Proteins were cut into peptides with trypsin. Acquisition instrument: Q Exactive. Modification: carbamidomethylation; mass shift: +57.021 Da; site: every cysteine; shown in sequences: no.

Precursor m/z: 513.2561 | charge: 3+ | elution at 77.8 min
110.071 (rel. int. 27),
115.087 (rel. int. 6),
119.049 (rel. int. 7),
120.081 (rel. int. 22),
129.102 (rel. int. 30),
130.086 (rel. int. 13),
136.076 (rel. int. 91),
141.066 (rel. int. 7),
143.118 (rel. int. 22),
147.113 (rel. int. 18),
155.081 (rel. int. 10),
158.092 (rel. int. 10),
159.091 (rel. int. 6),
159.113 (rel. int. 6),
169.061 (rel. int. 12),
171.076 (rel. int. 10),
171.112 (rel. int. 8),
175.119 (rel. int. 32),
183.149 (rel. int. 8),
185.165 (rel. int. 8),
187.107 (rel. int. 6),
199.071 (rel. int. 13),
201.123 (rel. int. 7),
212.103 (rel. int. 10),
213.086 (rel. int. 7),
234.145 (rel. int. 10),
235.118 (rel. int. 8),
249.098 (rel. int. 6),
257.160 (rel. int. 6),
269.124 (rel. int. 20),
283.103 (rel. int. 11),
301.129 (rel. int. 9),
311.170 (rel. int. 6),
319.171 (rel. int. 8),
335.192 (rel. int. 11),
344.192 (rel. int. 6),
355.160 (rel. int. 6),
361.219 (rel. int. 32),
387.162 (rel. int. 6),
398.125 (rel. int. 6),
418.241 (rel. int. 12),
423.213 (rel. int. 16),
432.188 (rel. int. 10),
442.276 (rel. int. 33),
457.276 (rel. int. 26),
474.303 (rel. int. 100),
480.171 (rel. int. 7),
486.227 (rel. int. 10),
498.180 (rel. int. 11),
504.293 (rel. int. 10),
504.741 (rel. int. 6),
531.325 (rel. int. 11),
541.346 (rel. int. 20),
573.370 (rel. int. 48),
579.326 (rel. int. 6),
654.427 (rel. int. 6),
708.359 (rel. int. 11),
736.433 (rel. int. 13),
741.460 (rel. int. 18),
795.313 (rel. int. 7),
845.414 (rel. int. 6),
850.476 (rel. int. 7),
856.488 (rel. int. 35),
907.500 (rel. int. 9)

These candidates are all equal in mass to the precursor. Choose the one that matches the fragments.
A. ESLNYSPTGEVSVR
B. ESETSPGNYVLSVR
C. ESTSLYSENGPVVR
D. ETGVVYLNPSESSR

Answer B: ESETSPGNYVLSVR. Per candidate, the matched b and y ions number 2 for A, 7 for B, 1 for C and 1 for D.

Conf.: 99%
Ion assignments:
  136.076 imm(Y)
  158.092 y1-NH3
  175.119 y1
  199.071 b2-H2O
  257.160 y2-NH3
  269.124 internal PGN
  344.192 y3-NH3
  361.219 y3
  432.188 internal PGNY
  457.276 y4-NH3
  474.303 y4
  573.370 y5
  736.433 y6
  850.476 y7
  907.500 y8
Looks chimeric with: AVDSLVPIGR (2+, m/z 513.80): b2 171.112, y4 442.276, y5 541.346, y6 654.427, y7 741.460, y8 856.488